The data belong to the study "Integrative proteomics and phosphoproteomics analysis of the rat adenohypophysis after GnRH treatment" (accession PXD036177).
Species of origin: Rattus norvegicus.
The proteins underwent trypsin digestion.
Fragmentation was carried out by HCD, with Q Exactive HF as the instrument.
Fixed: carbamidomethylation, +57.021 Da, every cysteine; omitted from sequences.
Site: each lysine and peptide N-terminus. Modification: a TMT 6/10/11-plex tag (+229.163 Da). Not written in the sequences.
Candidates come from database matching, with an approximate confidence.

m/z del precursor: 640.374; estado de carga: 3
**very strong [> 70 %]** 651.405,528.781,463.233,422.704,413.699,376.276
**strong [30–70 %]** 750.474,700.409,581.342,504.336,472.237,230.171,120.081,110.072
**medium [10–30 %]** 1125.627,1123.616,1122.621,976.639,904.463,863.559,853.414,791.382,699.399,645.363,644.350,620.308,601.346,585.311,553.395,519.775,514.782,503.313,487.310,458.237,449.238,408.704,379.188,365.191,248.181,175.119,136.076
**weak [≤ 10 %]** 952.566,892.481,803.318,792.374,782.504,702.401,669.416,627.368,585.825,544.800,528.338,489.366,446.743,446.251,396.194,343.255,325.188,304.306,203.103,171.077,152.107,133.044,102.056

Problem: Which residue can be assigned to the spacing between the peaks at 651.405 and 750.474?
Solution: Peak-to-peak difference 99.069; matches valine (V), residue mass 99.068.

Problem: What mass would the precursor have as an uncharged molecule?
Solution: 1918.100 Da, calculated as (m/z − 1.00728) × 3.

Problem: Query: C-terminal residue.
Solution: Lysine [K].

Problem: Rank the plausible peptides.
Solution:
1. TDSSHSVLIVFQK | 0.99

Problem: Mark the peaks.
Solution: 110.072 is Imm-H | 120.081 is Imm-F | 230.171 is whole tag | 376.276 is y1 | 379.188 is b5²⁺ | 413.699 is b6-H2O²⁺ | 422.704 is b6²⁺ | 446.251 is b2 | 463.233 is b7-H2O²⁺ | 472.237 is b7²⁺ | 487.310 is y2-NH3 | 504.336 is y2 | 519.775 is b8-H2O²⁺ | 528.781 is b8²⁺ | 620.308 is b4 | 651.405 is y3 | 750.474 is y4 | 863.559 is y5 | 976.639 is y6